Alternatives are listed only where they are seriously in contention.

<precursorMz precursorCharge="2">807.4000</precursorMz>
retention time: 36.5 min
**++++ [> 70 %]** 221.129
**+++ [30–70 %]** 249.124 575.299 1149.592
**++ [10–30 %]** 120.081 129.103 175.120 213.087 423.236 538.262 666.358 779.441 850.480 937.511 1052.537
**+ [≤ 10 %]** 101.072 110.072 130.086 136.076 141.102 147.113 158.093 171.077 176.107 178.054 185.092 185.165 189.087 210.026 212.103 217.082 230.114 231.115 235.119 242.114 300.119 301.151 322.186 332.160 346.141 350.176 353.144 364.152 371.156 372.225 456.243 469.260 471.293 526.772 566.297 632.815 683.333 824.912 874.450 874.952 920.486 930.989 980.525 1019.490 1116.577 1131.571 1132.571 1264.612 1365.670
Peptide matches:
1) TFTDPDSAIKDTFR, very likely, 90%
Chemical formula: C71H108N18O25 | Monoisotopic mass: 1612.7733 Da | Precursor mass error: +7.5 ppm | Matched intensity: 79% | Bond coverage: 12 of 13 | Residues whose order the peaks leave open: T1-F2
Peaks accounted for: y(1) (175.120), y(2) (322.186), y(3) (423.236), y(4) (538.262), y(5) (666.358), y(6) (779.441), y(7) (850.480), y(8) (937.511), y(8)(2+) (469.260), y(9) (1052.537), y(9)(2+) (526.772), y(10) (1149.592), y(10)(2+) (575.299), y(11) (1264.612), y(11)(2+) (632.815), y(12) (1365.670), y(12)(2+) (683.333), b(2) (249.124), b(3) (350.176), y(1)-17 (158.093), y(8)-17 (920.486), y(10)-18 (1131.571), y(10)-17 (1132.571), y(10)-18(2+) (566.297), b(2)-18 (231.115), b(3)-18 (332.160), a(2) (221.129), internal DP-28 (185.092), internal TD-28 (189.087), internal DP (213.087), internal TD (217.082), internal PDS (300.119), internal FTD-18 (346.141), internal FTD (364.152), internal PDSA (371.156), imm(F) (120.081)

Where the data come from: The sample originates from Homo sapiens. Sample details: material: ejaculated spermatozoa. Digestion of the proteins employed trypsin. Fragmented using HCD.